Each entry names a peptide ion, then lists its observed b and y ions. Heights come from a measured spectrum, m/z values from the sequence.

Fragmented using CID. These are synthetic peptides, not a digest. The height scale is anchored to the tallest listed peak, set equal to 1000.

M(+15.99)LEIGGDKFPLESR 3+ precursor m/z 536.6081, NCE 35
• (175.119 15) "y1"
• (196.100 2) "y3²⁺"
• (261.127 162) "b2"
• (262.151 61) "y2"
• (301.169 308) "y5²⁺"
• (374.703 128) "y6²⁺"
• (390.169 225) "b3"
• (391.194 109) "y3"
• (430.713 25) "b8²⁺"
• (438.751 33) "y7²⁺"
• (496.264 41) "y8²⁺"
• (503.253 109) "b4"
• (504.247 319) "b9²⁺"
• (504.278 319) "y4"
• (524.775 158) "y9²⁺"
• (552.773 15) "b10²⁺"
• (553.285 369) "y10²⁺"
• (560.275 21) "b5"
• (601.330 553) "y5"
• (609.828 493) "y11²⁺"
• (617.296 28) "b6"
• (674.349 1000) "y12²⁺"
• (717.353 18) "b13²⁺"
• (730.891 147) "y13²⁺"
• (732.323 63) "b7"
• (748.399 91) "y6"
• (860.418 130) "b8"
• (876.494 8) "y7"
• (991.521 4) "y8"
• (1007.487 117) "b9"

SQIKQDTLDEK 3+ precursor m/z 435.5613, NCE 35
• (147.113 5) "y1"
• (196.095 1) "y3²⁺"
• (216.098 193) "b2"
• (229.142 5) "b4²⁺"
• (252.637 9) "y4²⁺"
• (276.155 185) "y2"
• (293.171 6) "b5²⁺"
• (303.161 12) "y5²⁺"
• (329.182 42) "b3"
• (350.685 33) "b6²⁺"
• (360.674 5) "y6²⁺"
• (391.182 61) "y3"
• (401.209 84) "b7²⁺"
• (457.277 22) "b4"
• (457.751 22) "b8²⁺"
• (488.751 102) "y8²⁺"
• (504.266 110) "y4"
• (515.264 189) "b9²⁺"
• (545.293 1000) "y9²⁺"
• (579.786 6) "b10²⁺"
• (585.336 7) "b5"
• (605.314 36) "y5"
• (609.322 12) "y10²⁺"
• (700.362 12) "b6"
• (720.341 26) "y6"
• (801.410 19) "b7"
• (848.400 13) "y7"
• (914.494 1) "b8"
• (976.495 1) "y8"
• (1029.521 1) "b9"

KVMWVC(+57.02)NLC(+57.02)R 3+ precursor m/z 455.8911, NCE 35
• (168.078 9) "y2²⁺"
• (175.119 148) "y1"
• (180.109 6) "b3²⁺"
• (224.620 32) "y3²⁺"
• (228.171 56) "b2"
• (273.149 20) "b4²⁺"
• (281.642 79) "y4²⁺"
• (322.683 299) "b5²⁺"
• (335.150 425) "y2"
• (359.211 229) "b3"
• (361.657 655) "y5²⁺"
• (402.698 738) "b6²⁺"
• (411.191 269) "y6²⁺"
• (448.234 385) "y3"
• (459.720 6) "b7²⁺"
• (504.231 601) "y7²⁺"
• (516.262 272) "b8²⁺"
• (545.290 534) "b4"
• (562.277 1000) "y4"
• (569.751 103) "y8²⁺"
• (596.277 98) "b9²⁺"
• (619.286 119) "y9²⁺"
• (644.359 646) "b5"
• (722.307 301) "y5"
• (804.390 72) "b6"
• (821.376 5) "y6"
• (918.432 24) "b7"
• (1031.516 4) "b8"

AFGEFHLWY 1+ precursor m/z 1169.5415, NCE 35
• (368.160 1) "y2"
• (405.177 3) "b4"
• (481.245 12) "y3"
• (552.245 5) "b5"
• (618.303 63) "y4"
• (689.304 202) "b6"
• (765.372 37) "y5"
• (802.388 883) "b7"
• (894.414 8) "y6"
• (951.436 49) "y7"
• (988.468 1000) "b8"
• (1098.504 5) "y8"

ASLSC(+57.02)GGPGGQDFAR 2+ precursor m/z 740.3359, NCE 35
• (246.156 66) "y2"
• (272.160 11) "b3"
• (359.193 76) "b4"
• (393.224 182) "y3"
• (424.206 12) "y8²⁺"
• (452.717 12) "y9²⁺"
• (481.228 9) "y10²⁺"
• (508.251 248) "y4"
• (519.223 57) "b5"
• (561.243 176) "y11²⁺"
• (576.245 45) "b6"
• (604.759 516) "y12²⁺"
• (633.266 125) "b7"
• (636.310 113) "y5"
• (661.301 508) "y13²⁺"
• (693.331 239) "y6"
• (704.817 83) "y14²⁺"
• (730.319 19) "b8"
• (750.353 71) "y7"
• (787.340 56) "b9"
• (844.362 35) "b10"
• (847.406 1000) "y8"
• (904.427 434) "y9"
• (961.449 836) "y10"
• (972.420 87) "b11"
• (1087.447 130) "b12"
• (1121.479 364) "y11"
• (1208.511 200) "y12"
• (1234.516 63) "b13"
• (1305.553 94) "b14"
• (1321.595 11) "y13"

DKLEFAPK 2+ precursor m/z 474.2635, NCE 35
• (147.113 17) "y1"
• (231.639 1) "y4²⁺"
• (243.632 6) "b4²⁺"
• (244.129 281) "b2"
• (244.166 281) "y2"
• (296.160 1) "y5²⁺"
• (315.203 58) "y3"
• (317.166 1) "b5²⁺"
• (352.684 3) "b6²⁺"
• (352.703 3) "y6²⁺"
• (357.213 103) "b3"
• (401.211 1) "b7²⁺"
• (416.750 688) "y7²⁺"
• (462.271 182) "y4"
• (486.256 46) "b4"
• (591.314 428) "y5"
• (633.324 31) "b5"
• (704.361 1000) "b6"
• (704.398 1000) "y6"
• (801.414 23) "b7"
• (832.493 1) "y7"

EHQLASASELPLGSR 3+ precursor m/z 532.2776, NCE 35
• (160.090 2) "y3²⁺"
• (175.119 96) "y1"
• (198.087 10) "b3²⁺"
• (262.151 46) "y2"
• (265.158 1000) "y5²⁺"
• (267.109 54) "b2"
• (290.148 26) "b5²⁺"
• (319.172 295) "y3"
• (321.700 359) "y6²⁺"
• (386.222 87) "y7²⁺"
• (395.167 61) "b3"
• (412.698 49) "b8²⁺"
• (429.738 249) "y8²⁺"
• (432.257 246) "y4"
• (465.256 77) "y9²⁺"
• (508.251 90) "b4"
• (508.772 90) "y10²⁺"
• (529.309 483) "y5"
• (533.762 1) "b10²⁺"
• (544.291 35) "y11²⁺"
• (579.289 26) "b5"
• (582.288 94) "b11²⁺"
• (642.393 661) "y6"
• (664.862 14) "y13²⁺"
• (666.321 38) "b6"
• (667.341 145) "b13²⁺"
• (733.392 73) "y14²⁺"
• (737.358 32) "b7"
• (771.436 339) "y7"
• (824.390 10) "b8"
• (858.468 90) "y8"
• (929.505 6) "y9"
• (953.432 37) "b9"
• (1016.537 2) "y10"
• (1087.574 3) "y11"
• (1200.658 2) "y12"